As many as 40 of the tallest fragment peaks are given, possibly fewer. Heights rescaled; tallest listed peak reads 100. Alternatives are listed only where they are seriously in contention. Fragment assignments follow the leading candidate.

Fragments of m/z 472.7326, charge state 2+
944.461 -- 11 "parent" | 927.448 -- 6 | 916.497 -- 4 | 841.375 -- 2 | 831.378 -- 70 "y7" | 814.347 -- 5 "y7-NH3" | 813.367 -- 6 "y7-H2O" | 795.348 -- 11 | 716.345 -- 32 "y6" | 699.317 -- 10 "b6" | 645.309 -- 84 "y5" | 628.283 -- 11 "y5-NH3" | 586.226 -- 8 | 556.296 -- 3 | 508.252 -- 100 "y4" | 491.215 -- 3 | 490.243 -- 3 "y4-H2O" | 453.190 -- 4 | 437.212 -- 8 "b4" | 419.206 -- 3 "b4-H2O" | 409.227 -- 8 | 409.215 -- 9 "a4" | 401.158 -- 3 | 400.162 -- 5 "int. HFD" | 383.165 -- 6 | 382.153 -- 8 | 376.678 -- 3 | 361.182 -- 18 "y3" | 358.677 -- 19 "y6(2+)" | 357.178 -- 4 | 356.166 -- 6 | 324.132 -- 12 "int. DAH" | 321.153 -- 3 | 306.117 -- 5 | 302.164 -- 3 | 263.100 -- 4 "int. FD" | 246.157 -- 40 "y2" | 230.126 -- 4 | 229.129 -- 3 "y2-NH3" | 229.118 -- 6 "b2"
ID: IDAHFDAR (confidence 0.99)
Calculated mass: 943.4512 Da; Precursor mass error: -0.6 ppm; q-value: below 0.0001; Residues the ladder does not order: A7-R8

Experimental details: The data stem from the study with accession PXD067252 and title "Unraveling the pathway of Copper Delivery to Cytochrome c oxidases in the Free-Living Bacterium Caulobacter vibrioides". The origin of the sample is Caulobacter vibrioides NA1000. Recorded for this sample: strain: NA1000; material: whole cells. Proteins were digested with trypsin. Spectrometer: timsTOF Pro.